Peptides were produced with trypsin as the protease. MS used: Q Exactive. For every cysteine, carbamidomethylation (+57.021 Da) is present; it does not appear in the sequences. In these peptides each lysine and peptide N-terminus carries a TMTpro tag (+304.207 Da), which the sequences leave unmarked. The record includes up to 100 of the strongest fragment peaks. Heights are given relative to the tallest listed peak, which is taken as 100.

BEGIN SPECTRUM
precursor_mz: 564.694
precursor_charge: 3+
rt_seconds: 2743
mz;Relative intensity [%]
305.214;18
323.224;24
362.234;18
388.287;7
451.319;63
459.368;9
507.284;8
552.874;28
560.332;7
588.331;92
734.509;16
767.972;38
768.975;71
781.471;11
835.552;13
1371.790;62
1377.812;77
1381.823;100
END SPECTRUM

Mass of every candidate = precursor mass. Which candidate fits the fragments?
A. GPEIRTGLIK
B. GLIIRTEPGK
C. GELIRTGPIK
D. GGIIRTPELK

A. Matches among the b and y ions: 6 for A, 2 for B, 2 for C and 2 for D.

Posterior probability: 99%
Interpreted peaks: 588.33 -> b3; 451.32 -> y1; 552.87 -> y7++; 362.23 -> b1; 305.21 -> tag ion; 734.51 -> y4; 835.55 -> y5; 560.33 -> a3